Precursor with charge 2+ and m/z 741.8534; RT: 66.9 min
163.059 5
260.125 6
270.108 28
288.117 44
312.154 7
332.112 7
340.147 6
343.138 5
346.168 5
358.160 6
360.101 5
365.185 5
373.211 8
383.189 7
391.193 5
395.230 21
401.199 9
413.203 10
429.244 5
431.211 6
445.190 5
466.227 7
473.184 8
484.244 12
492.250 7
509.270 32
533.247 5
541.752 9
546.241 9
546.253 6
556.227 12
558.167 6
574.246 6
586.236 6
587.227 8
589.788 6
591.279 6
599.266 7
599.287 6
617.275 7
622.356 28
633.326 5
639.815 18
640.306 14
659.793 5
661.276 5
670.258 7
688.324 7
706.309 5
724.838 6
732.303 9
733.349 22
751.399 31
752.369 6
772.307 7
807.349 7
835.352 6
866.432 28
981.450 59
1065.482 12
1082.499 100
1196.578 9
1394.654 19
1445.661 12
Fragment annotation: 395.230 is y3 +FTK, 509.270 is y4 +N, 622.356 is y5 +L, 751.399 is y6 +E, 866.432 is y7 +D, 981.450 is y8 +D, 1082.499 is y9 +T, 541.752 is y9++, 288.117 is b3 +ADT, 401.199 is b4 +L, 617.275 is b6 +TD, 732.303 is b7 +D, 492.250 is y4-NH3, 1065.482 is y9-NH3, 533.247 is y9-NH3++, 589.788 is y10-NH3++, 639.815 is y11-H2O++, 640.306 is y11-NH3++, 270.108 is b3-H2O, 383.189 is b4-H2O, 484.244 is b5-H2O, 599.266 is b6-H2O, 260.125 is a3, 373.211 is a4, 340.147 is int DEL-H2O, 358.160 is int DEL, 360.101 is int DDE, 431.211 is int DTLT, 445.190 is int LTDD, 473.184 is int DDEL
Putative IDs:
1. ADTLTDDELNFTK	99%
Modifications: none | Precursor error: +2.5 ppm | Share of listed intensity explained: 68% | Bond coverage: 8 of 12 | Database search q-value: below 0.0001 | From protein: Septin homolog spn1 (spn1, O36023) | Protein positions: 245-257

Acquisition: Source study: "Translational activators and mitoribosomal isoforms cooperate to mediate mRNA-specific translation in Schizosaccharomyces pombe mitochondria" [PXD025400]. Sample: Schizosaccharomyces pombe 927. Experimental condition: material: mitochondria; extract: anti-cMyc immunoprecipitate. For digestion, trypsin was used. The experiment used timsTOF Pro as its mass spectrometer.